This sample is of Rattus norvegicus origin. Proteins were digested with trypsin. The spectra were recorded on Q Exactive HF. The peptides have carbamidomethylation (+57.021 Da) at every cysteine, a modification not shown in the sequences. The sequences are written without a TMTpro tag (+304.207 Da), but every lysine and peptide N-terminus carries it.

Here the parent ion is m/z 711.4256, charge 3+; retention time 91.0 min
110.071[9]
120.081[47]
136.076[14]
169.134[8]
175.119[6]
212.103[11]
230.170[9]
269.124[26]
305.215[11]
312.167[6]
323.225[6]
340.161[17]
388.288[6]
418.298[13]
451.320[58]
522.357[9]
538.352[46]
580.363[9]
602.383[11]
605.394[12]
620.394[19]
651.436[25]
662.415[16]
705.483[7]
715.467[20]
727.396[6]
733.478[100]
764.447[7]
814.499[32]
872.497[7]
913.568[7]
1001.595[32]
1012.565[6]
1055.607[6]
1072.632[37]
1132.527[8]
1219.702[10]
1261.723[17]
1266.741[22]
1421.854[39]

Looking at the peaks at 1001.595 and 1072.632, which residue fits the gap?
It works out to 71.037, which fits alanine (A) (residue mass 71.037).

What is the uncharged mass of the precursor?
Result 2131.255 Da; calc: (m/z − 1.00728) × 3.

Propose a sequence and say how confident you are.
{"LTTIPNGAFVYLSK": "confident"}

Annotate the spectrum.
immonium F at 120.081, immonium Y at 136.076, internal PN at 212.103, internal PNG at 269.124, whole tag at 305.215, internal PNGA at 340.161, b1 at 418.298, y1 at 451.320, y2 at 538.352, b3-H2O at 602.383, b3 at 620.394, y3 at 651.436, a4 at 705.483, b4-H2O at 715.467, b4 at 733.478, y4 at 814.499, y5 at 913.568, b7 at 1001.595, b8-NH3 at 1055.607, b8 at 1072.632, b9 at 1219.702

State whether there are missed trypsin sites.
Missed cleavages: none.

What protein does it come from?
Leucine rich repeat containing 4C (Predicted), isoform CRA_a (Lrrc4c, A6HNL6), residues 136 to 149.